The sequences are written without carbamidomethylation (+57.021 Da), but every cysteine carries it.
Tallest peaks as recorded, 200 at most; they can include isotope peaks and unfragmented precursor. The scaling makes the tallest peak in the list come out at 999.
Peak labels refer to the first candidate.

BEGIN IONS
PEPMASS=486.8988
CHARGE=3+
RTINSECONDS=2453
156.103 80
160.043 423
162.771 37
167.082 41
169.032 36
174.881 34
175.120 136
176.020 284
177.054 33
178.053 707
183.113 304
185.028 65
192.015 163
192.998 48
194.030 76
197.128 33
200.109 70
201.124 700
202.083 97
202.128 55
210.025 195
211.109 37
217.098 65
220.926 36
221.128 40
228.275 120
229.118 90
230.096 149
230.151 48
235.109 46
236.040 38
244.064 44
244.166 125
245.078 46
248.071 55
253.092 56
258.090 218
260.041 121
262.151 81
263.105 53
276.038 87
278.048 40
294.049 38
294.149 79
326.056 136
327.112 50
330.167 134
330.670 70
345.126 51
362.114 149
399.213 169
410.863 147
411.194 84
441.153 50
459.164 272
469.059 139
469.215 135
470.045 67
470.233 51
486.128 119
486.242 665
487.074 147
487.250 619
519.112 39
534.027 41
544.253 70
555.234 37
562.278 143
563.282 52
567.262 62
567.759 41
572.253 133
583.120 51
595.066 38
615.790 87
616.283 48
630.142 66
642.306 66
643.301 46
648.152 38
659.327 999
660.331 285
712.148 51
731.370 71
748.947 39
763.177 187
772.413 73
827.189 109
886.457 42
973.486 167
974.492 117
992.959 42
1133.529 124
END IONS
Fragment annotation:
175.12 y1
200.11 y3 2+
201.12 a2
202.13 a2 13C
211.11 b2-H2O
229.12 b2
262.15 y2
327.11 internal PCS-H2O
330.17 y5 2+
330.67 y5 2+ 13C
345.13 internal PCS
362.11 internal CSN
399.21 y3
410.86 y10 3+
411.19 y10 3+ 13C
459.16 internal PCSN
555.23 b5-H2O
562.28 y4
563.28 y4 13C
567.26 y9 2+
567.76 y9 2+ 13C
572.25 internal PCSNI
615.79 y10 2+
642.31 y5-NH3
659.33 y5
660.33 y5 13C
772.41 y6
886.46 y7
973.49 y8
974.49 y8 13C
1133.53 y9
Call: EVPCSNIPYHSR - near certain, 99%
Modified residues: only the fixed ones; Calculated mass: 1457.6721 Da; Precursor error: +1.7 ppm; Explained intensity: 40%; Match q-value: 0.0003; Measured neutral mass: 1457.675 Da; Residues the ladder does not order: E1-V2

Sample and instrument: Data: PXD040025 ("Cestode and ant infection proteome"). Organism: Temnothorax nylanderi. Enzyme: trypsin. Fragmentation: HCD; instrument: Q Exactive HF.